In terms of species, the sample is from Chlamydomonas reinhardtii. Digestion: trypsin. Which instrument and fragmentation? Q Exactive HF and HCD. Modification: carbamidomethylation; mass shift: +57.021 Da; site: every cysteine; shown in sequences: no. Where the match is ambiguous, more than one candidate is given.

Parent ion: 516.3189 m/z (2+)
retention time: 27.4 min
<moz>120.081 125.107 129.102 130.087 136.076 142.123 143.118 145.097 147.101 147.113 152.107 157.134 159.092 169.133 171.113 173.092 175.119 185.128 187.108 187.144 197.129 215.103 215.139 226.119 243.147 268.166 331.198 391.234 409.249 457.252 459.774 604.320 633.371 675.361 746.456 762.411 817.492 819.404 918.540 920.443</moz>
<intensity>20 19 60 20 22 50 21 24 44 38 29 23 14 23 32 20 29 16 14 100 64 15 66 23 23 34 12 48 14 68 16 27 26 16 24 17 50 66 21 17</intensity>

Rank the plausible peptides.
#1 LTALNKPFK, very strong, 99%

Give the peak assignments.
- a2, 187.144
- b2, 215.139
- b2-H2O, 197.129
- y1-H2O, 129.102
- y7, 817.492
- y3, 391.234
- y1, 147.113
- b3-H2O, 268.166
- y5, 633.371
- int. TA-CO, 145.097
- y6, 746.456
- int. NK, 243.147
- int. AL-CO, 157.134
- y8, 918.540
- int. TA, 173.092
- y1-NH3, 130.087
- immonium F, 120.081
- int. AL, 185.128
- y8++, 459.774
- y7++, 409.249

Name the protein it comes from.
Dynein light chain Tctex1 (CHLRE_01g004250v5, O64980), residues 55 to 63.

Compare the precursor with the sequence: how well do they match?
The computed m/z is 516.3160; the error is therefore +5.5 ppm.